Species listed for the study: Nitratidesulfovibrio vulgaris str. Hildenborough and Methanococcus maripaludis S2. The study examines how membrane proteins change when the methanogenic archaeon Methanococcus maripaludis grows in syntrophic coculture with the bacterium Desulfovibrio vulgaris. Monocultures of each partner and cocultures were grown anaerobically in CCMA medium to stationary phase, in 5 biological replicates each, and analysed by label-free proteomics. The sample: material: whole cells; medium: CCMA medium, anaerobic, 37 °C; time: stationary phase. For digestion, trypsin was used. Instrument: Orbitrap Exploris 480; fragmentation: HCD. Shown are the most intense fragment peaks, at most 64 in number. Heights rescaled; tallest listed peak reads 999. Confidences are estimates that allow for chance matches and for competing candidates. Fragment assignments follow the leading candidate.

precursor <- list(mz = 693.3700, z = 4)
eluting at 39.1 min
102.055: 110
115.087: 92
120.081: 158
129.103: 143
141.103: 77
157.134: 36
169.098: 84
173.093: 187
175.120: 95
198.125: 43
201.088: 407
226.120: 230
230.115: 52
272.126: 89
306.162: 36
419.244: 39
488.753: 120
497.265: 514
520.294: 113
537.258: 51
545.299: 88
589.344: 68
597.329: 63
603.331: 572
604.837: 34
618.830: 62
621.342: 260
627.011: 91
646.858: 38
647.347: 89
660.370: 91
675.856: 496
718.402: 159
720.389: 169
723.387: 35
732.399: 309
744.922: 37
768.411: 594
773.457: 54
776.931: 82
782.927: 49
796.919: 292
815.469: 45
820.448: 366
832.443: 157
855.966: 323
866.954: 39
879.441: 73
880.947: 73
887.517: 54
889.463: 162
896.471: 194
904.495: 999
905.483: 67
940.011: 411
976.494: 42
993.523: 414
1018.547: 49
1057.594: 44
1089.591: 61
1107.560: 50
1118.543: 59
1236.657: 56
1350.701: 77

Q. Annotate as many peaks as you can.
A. 175.120 y_1 +R, 306.162 y_2 +M, 419.244 y_3 +L, 520.294 y_4 +T, 621.342 y_5 +T, 768.411 y_6 +F, 896.471 y_7 +Q, 993.523 y_8 +P, 497.265 y_8++, 1107.560 y_9 +N, 887.517 b_8, 1018.547 b_9 +M, 1089.591 b_10 +A, 545.299 b_10++, 1236.657 b_11 +F, 618.830 b_11++, 647.347 b_12++ +G, 1350.701 b_13 +G, 675.856 b_13++, 732.399 b_14++ +I, 796.919 b_15++ +E, 832.443 b_16++ +A, 889.463 b_17++ +N, 603.331 y_5-H2O, 879.441 y_7-NH3, 976.494 y_8-NH3, 488.753 y_8-NH3++, 723.387 b_14-H2O++, 880.947 b_17-NH3++, 173.093 internal EA-CO, 198.125 internal PQ-CO, 201.088 internal EA, 226.120 internal PQ, 102.055 imm E, 120.081 imm F

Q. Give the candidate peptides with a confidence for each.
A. KALGDRFVMAFGGIEANPQFTTLMR (very likely)